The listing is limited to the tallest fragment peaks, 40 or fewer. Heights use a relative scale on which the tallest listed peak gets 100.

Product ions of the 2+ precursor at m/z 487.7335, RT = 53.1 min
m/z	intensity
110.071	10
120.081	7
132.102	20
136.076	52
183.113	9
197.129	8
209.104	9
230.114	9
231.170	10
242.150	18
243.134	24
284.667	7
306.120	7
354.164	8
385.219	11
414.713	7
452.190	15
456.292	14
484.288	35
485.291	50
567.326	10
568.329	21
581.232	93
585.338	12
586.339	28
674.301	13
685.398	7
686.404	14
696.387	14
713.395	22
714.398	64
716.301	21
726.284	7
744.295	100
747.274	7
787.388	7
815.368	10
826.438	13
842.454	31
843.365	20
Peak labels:
132.102 y1
231.170 y2
209.104 b2
452.190 b4
581.232 b5
744.295 b6
843.365 b7
306.120 b3-H2O
726.284 b6-H2O
716.301 a6
815.368 a7
110.071 immonium H
136.076 immonium Y
Match: HADQEYVL
How sure: 0.99
Could also be: none
Modifications: none
Chemical formula: C43H63N11O15
Calculated monoisotopic mass: 973.4505 Da
Precursor mass error: +2.0 ppm
Protein: Activating signal cointegrator 1 complex subunit 3 (ASCC3, Q8N3C0)
Measured neutral mass: 973.452 Da
Residues whose order the peaks leave open: H1-A2, D3-Q4

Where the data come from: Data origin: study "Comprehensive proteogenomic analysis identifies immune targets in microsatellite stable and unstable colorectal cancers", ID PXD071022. organism=Homo sapiens. Sample conditions: material: primary tumor tissue (large intestine); clinical group: colorectal adenocarcinoma; extract: HLA class I peptides (W6/32 immunoprecipitation). Was there a digestion step? No, the peptides were measured without protease treatment. Which instrument? Orbitrap Ascend.